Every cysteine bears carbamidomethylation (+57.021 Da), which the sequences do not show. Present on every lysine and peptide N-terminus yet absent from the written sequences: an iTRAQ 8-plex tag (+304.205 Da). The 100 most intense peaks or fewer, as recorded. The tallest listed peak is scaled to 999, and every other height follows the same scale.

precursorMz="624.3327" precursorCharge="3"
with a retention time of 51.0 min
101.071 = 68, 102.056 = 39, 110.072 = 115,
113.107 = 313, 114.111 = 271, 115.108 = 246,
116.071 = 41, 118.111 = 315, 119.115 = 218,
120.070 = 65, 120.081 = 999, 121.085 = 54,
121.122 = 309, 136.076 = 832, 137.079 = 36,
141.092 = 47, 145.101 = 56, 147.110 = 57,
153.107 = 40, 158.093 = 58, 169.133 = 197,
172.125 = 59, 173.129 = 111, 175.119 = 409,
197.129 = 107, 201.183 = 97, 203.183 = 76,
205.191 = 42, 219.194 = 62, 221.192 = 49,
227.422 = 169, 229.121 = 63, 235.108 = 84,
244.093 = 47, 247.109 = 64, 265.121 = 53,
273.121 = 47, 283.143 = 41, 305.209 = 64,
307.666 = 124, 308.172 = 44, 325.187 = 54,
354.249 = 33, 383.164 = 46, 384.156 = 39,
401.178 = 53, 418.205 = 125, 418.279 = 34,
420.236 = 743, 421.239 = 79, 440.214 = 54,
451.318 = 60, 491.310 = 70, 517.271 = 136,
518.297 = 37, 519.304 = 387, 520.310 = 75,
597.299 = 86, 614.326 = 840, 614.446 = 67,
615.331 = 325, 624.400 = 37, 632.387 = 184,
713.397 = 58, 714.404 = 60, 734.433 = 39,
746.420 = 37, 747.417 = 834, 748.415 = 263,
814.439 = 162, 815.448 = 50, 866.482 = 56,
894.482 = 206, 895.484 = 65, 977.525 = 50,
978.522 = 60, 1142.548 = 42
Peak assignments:
- y1, 175.119
- y3, 418.205
- y4, 517.271
- y5, 614.326
- y5++, 307.666
- y6, 713.397
- y7, 814.439
- b1, 420.236
- b2, 519.304
- b3, 632.387
- b4, 747.417
- b5, 894.482
- y1-NH3, 158.093
- y2-NH3, 273.121
- y3-NH3, 401.178
- y5-NH3, 597.299
- a2, 491.310
- int(VP-CO), 169.133
- int(VP), 197.129
- int(QD), 244.093
- int(PVQ), 325.187
- int(PVQD), 440.214
- imm Q, 101.071
- imm Y, 136.076
- tag reporter, 113.107
- tag reporter, 114.111
- tag reporter, 115.108
- tag reporter, 118.111
- tag reporter, 119.115
- tag reporter, 121.122
- imm Y isotope, 137.079
- b1 isotope, 421.239
- b2 isotope, 520.310
- y5 isotope, 615.331
- b4 isotope, 748.415
- y7 isotope, 815.448
- b5 isotope, 895.484
Top candidate: DVLDFYTVPVQDR
Probability correct: 99%
Formula: C78[13C]7H131N20[15N]O26 | Taxon: Capra hircus | Order not shown by the fragments: Q11-D12

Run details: Biological source: Capra hircus. Proteins were proteolysed with trypsin. Measurements were performed with Q Exactive HF as the instrument.